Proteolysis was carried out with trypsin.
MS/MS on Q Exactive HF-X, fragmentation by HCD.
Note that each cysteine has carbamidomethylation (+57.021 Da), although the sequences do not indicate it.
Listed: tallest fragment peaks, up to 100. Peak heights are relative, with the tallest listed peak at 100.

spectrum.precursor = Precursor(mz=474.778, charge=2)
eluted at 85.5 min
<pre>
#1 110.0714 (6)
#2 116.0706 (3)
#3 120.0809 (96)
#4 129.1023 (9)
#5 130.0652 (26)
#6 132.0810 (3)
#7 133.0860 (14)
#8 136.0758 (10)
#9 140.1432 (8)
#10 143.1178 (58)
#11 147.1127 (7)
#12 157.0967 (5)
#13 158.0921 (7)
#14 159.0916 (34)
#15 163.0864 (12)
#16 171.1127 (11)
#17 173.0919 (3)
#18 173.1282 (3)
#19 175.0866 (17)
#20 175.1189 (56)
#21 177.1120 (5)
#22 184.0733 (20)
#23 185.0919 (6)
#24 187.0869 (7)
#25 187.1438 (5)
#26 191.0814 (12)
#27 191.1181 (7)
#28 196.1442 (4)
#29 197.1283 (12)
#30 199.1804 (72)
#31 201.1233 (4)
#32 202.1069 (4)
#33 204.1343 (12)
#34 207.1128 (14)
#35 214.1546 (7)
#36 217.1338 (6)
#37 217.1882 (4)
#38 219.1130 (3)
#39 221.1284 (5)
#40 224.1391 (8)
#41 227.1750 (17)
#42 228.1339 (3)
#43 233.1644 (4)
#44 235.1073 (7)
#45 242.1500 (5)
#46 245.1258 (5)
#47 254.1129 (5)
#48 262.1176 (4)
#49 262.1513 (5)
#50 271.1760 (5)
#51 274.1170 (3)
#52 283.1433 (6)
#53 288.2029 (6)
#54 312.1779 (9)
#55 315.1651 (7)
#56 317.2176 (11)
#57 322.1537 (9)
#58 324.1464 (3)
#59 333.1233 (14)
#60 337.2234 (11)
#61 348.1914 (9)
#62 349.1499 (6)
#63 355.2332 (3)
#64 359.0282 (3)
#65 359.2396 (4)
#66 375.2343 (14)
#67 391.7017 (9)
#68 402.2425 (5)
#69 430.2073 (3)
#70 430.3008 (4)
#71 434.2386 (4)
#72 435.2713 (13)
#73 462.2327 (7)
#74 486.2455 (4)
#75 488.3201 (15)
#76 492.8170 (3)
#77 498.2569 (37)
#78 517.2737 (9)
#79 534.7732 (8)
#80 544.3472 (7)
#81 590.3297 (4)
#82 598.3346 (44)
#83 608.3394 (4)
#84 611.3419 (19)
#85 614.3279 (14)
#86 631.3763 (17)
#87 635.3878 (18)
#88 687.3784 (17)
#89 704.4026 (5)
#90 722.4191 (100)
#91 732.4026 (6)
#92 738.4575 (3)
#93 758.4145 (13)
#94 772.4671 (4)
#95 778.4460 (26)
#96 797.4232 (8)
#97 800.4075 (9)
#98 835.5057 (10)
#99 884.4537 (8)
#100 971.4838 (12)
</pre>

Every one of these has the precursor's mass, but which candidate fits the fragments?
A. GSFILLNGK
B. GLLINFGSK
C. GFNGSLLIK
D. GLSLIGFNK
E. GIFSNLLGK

GIFSNLLGK, listed as E. b and y ions that find a matching peak: 4 for A, 3 for B, 1 for C, 3 for D and 8 for E.

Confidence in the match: 99%
Peak assignments: 120.0809 is Imm-F, 129.1023 is y1-H2O, 143.1178 is a2, 147.1127 is y1, 171.1127 is b2, 204.1343 is y2, 315.1651 is int(SNL), 317.2176 is y3, 348.1914 is int(IFS), 349.1499 is int(FSN), 430.3008 is y4, 462.2327 is int(IFSN), 544.3472 is y5, 614.3279 is b6-H2O, 631.3763 is y6, 778.4460 is y7